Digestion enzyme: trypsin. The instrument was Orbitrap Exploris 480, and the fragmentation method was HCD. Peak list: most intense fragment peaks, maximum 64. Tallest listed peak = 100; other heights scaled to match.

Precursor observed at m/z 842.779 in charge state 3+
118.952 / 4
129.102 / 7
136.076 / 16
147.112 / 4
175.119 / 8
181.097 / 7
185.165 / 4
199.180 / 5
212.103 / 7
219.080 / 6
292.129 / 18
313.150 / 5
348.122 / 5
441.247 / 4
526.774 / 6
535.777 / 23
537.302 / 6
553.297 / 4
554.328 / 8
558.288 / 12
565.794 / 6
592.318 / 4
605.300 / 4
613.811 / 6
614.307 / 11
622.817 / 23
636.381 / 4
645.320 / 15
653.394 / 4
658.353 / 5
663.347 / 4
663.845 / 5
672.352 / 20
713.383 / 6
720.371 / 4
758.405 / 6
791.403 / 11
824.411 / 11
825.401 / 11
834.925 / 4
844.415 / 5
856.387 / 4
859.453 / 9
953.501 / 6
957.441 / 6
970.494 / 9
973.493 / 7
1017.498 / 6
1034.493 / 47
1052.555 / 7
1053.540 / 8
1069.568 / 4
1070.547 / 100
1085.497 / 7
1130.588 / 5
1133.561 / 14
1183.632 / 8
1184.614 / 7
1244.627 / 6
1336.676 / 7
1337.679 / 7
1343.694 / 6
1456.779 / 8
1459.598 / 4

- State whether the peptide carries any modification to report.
  No, there is none to report.

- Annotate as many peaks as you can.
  {"147.112": "y1 +K", "558.288": "y5", "645.320": "y6 +S", "758.405": "y7 +I", "859.453": "y8 +T", "973.493": "y9 +N", "1070.547": "y10 +P", "535.777": "y10^2+", "1183.632": "y11 +I", "592.318": "y11^2+", "292.129": "b2 +YQ", "720.371": "b6", "791.403": "b7 +A", "1017.498": "b9 +PE", "1130.588": "b10 +I", "565.794": "b10^2+", "1244.627": "b11 +N", "622.817": "b11^2+", "1343.694": "b12 +V", "672.352": "b12^2+", "1456.779": "b13 +I", "129.102": "y1-18", "526.774": "y10-18^2+", "613.811": "b11-18^2+", "614.307": "b11-17^2+", "663.347": "b12-18^2+", "212.103": "int(PN)", "313.150": "int(PNT)", "553.297": "int(PEINV)", "136.076": "Imm-Y", "663.845": "b12-18^2+ M+1"}

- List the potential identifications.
  YQTAQKAPEINVIPNTISPNEAK [firm]

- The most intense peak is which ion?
  Ion y10 is the peak at m/z 1070.547: the last 10 residues (PNTISPNEAK), charge 1+.

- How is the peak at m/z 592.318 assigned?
  The ion observed at m/z 592.318 is y11^2+. It represents the last 11 residues (IPNTISPNEAK), charge 2+.

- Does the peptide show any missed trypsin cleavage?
  Yes, 1: after K6.